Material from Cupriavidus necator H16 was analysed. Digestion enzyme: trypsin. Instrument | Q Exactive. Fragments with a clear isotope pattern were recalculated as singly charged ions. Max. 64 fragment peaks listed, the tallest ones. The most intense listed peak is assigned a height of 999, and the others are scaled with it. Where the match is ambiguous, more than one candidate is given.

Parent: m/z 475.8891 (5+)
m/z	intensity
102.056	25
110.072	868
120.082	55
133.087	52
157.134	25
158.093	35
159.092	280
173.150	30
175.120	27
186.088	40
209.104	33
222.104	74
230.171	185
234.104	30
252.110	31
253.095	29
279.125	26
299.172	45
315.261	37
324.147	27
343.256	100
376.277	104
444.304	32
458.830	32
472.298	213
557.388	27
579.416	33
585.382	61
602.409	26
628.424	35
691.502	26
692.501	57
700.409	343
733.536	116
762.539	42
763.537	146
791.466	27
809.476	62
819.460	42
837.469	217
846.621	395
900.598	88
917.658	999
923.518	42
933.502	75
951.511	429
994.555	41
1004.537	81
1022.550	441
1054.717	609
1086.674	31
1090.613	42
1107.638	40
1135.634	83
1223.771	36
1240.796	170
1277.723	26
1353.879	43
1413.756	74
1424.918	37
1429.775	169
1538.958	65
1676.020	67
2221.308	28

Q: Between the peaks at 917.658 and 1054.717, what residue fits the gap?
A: Difference 137.059, in line with histidine (H) (residue mass 137.059).

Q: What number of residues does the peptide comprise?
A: The peptide is 14 residues long.

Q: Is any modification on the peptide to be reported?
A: Yes, namely a TMT 6/10/11-plex tag on the N-terminus, a TMT 6/10/11-plex tag on K13 and a TMT 6/10/11-plex tag on K14.

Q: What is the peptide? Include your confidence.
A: [TMT6plex]-IELDHNALWHALK[TMT6plex]K[TMT6plex]
ID confidence: very high
Also possible: n/a

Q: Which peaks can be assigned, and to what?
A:
E immonium 102.06
H immonium 110.07
NA-CO internal 158.09
W immonium 159.09
NA internal 186.09
HA internal 209.10
intact tag 230.17
HN internal 252.11
DH internal 253.10
NAL internal 299.17
a1 315.26
WH internal 324.15
b1 343.26
y1 376.28
a2 444.30
b2 472.30
a3 557.39
b3 585.38
b4 700.41
y2 733.54
a5 809.48
b5-H2O 819.46
b5 837.47
y3 846.62
y4 917.66
a6 923.52
b6-H2O 933.50
b6 951.51
a7 994.56
b7-H2O 1004.54
b7 1022.55
y5 1054.72
a8 1107.64
b8 1135.63
y6-NH3 1223.77
y6 1240.80
y7 1353.88
y8 1424.92
y9 1538.96
y10 1676.02

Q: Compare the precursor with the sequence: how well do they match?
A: Referenced to the computed m/z of 475.8892, the error is -0.1 ppm.